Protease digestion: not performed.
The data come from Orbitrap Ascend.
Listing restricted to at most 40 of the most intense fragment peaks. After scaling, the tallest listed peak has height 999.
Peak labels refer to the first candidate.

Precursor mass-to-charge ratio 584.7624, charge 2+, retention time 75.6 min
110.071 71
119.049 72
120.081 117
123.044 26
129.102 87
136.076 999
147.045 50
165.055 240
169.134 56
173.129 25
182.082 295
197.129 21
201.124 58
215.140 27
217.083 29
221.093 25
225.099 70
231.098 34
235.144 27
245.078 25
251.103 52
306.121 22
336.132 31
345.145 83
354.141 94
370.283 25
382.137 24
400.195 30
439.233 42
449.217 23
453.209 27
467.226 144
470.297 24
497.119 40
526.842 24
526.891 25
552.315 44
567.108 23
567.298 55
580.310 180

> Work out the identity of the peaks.
imm(Y)	136.076
y1	182.082
b5	580.310
b4	467.226
b3	354.141
y2	345.145
imm(H)	110.071
b2	225.099
a5	552.315
a4	439.233
b3-H2O	336.132
int. SE	217.083
int. ED	245.078
b4-H2O	449.217

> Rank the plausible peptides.
HSELLEDYY, very high, 99%

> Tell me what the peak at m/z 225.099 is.
m/z: 225.099 | Ion: b2 | Description: the first 2 residues (HS), charge 1+

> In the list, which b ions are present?
b2, b3, b4 and b5.